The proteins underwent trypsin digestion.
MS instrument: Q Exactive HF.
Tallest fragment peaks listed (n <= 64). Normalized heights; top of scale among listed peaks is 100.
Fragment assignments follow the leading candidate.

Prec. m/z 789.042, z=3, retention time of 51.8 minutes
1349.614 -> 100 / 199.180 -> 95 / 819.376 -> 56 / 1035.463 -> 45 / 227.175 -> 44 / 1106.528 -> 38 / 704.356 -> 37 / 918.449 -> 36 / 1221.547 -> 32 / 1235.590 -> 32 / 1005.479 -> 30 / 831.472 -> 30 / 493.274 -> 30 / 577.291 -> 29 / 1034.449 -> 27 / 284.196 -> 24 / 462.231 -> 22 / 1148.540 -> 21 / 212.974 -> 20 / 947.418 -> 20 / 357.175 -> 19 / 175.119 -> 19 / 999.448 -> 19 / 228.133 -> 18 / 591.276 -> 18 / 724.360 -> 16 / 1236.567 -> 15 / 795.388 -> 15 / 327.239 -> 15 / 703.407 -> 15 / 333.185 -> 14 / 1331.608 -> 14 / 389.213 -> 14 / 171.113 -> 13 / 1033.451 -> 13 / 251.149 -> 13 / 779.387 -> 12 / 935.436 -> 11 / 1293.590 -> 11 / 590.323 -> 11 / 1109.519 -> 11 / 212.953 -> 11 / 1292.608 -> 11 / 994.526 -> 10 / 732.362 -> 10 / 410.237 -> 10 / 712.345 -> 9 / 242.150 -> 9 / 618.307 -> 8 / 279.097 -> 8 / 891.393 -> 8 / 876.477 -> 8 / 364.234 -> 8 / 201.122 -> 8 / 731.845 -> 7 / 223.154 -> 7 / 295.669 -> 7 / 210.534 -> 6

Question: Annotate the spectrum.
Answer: y4 (389.213), y6 (577.291), y7 (724.360), y8 (795.388), y10 (999.448), b2 (251.149), b3 (364.234), b4 (493.274), b5 (590.323), b5^2 (295.669), b6 (703.407), b7 (831.472), b8 (994.526), b12^2 (712.345), y11-H2O (1109.519), b11-NH3 (1349.614), a2 (223.154)

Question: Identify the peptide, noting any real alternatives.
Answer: HLIEPLQYDEQGM[+15.9949]AFSTGQGK [high]
Apparently also in the isolation window: ILGADTSVDLEETGR/2 at m/z 788.39, with y1 (175.119), b2 (227.175), b3 (284.196), y3 (333.185), y4 (462.231), y6 (704.356), y7 (819.376), y8 (918.449), y9 (1005.479), y10 (1106.528), y11 (1221.547)